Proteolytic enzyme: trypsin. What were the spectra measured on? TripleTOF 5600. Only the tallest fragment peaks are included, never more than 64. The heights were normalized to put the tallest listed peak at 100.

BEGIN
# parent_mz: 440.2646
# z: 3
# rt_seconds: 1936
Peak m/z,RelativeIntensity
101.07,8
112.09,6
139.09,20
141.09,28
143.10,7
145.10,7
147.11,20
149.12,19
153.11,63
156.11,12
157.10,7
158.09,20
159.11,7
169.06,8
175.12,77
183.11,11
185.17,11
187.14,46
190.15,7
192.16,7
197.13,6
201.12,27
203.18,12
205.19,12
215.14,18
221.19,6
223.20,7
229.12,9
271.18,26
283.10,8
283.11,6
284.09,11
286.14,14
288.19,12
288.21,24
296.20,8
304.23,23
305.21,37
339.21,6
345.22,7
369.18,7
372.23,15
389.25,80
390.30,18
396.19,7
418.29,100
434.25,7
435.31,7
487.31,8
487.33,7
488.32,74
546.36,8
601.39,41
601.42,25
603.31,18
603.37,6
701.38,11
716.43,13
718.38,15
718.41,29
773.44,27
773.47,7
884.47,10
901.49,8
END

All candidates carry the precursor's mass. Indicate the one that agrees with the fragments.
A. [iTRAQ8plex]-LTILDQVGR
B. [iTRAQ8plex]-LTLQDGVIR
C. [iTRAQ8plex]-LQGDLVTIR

The answer is [iTRAQ8plex]-LQGDLVTIR, option C. How many b and y ions match? 2 for A, 3 for B and 11 for C.

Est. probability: 0.99
Explained peaks: y1 = 175.12, y2 = 288.21, y3 = 389.25, y4 = 488.32, y5 = 601.39, y6 = 716.43, y7 = 773.44, b1 = 418.29, b2 = 546.36, b3 = 603.37, b4 = 718.41, y1-NH3 = 158.09, y2-NH3 = 271.18, y3-NH3 = 372.23, y8-NH3 = 884.47, b4-NH3 = 701.38, a1 = 390.30, internal VT-H2O = 183.11, internal TI-CO = 187.14, internal TI-H2O = 197.13, internal VT = 201.12, internal TI = 215.14, internal GDL = 286.14, immonium Q = 101.07, immonium R-NH3 = 112.09